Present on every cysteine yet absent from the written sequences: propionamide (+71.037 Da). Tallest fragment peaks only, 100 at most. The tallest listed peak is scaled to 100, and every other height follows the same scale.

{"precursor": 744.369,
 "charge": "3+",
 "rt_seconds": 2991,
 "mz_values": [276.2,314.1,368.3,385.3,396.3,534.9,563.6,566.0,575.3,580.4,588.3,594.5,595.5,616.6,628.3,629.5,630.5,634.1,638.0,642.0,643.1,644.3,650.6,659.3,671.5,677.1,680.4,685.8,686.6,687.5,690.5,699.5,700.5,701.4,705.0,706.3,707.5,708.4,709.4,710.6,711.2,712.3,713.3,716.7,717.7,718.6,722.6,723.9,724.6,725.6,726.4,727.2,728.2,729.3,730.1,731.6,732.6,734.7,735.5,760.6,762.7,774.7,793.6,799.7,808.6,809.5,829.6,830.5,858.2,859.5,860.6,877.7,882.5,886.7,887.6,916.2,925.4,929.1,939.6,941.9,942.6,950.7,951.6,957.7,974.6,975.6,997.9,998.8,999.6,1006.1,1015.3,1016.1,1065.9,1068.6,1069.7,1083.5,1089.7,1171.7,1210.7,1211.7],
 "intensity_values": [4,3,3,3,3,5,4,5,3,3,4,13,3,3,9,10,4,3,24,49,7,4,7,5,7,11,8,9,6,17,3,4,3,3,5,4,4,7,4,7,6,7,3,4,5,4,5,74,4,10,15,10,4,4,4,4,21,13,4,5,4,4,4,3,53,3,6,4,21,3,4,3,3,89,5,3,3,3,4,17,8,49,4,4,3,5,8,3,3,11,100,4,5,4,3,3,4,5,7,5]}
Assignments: 659.3: y6 | 594.5: y11²⁺ | 638.0: y12²⁺ +S | 687.5: y13²⁺ +V | 808.6: y15²⁺ +EL | 858.2: y16²⁺ +V | 886.7: y17²⁺ +G | 950.7: y18²⁺ +Q | 1015.3: y19²⁺ +E | 677.1: y19³⁺ | 1006.1: y19-H2O²⁺ | 941.9: y18-H2O²⁺ or y18-NH3²⁺
Hits: {"TTEQGVELVSGPMKDANDALR": "high, 99%"}
Elemental formula: C92H155N27O35S | Calculated monoisotopic mass: 2230.0900 Da | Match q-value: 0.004 | Observed mass: 2230.085 Da

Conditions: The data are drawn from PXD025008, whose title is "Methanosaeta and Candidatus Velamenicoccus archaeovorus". Protein cleavage by trypsin. Fragmentation: CID; instrument: LTQ Orbitrap Velos. Fragment tolerance: 0.5 m/z.